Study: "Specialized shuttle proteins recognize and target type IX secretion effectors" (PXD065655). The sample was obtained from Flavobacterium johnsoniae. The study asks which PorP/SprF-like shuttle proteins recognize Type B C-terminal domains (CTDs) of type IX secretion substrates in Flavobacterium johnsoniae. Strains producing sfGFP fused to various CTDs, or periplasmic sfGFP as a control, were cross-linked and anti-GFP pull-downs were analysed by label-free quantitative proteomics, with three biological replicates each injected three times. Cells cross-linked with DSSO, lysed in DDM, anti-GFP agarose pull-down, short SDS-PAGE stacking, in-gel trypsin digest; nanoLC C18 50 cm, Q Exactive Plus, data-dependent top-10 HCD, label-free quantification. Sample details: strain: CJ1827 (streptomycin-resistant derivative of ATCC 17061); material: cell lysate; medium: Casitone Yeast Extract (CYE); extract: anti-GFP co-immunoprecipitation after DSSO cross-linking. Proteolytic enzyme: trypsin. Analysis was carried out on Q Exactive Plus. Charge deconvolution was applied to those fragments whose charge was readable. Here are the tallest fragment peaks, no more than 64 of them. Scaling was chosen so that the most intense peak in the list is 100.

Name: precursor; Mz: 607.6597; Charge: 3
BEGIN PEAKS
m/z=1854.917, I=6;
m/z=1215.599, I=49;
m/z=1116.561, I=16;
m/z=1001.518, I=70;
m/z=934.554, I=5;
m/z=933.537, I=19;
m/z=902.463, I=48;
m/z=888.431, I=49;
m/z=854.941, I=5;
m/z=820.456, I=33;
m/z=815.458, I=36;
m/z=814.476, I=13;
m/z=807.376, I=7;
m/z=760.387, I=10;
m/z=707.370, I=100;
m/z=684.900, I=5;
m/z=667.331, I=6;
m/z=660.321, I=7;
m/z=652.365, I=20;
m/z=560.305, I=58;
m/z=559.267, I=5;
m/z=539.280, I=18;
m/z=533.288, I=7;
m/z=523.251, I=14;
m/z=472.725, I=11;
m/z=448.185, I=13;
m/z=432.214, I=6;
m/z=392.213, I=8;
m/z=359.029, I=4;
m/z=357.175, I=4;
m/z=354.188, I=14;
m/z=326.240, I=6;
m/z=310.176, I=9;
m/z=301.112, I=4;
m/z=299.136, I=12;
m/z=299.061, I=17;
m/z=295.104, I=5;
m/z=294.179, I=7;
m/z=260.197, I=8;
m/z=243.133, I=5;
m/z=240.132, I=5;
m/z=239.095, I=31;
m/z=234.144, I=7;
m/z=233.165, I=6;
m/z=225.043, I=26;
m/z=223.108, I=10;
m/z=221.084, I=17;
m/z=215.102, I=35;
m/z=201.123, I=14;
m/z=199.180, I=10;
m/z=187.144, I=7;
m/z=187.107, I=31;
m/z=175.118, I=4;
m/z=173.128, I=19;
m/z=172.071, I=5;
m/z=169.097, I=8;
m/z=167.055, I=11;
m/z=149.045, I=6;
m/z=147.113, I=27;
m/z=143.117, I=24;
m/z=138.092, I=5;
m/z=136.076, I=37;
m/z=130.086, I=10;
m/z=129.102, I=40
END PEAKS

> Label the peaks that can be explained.
147.11,y1
260.20,y2
560.31,y5
707.37,y6
354.19,y6++
820.46,y7
933.54,y8
201.12,b2
660.32,b6
888.43,b8
1001.52,b9
129.10,y1-H2O
130.09,y1-NH3
173.13,a2
301.11,int. GNE
357.18,int. NEL
448.19,int. FGNE

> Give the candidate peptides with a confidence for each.
* ISSEKDVELLFGNELK (0.99)

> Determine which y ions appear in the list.
y1, y2, y5, y6, y7 and y8.

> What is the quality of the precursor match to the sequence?
The mass error is +0.3 ppm, as the calculated m/z is 607.6595.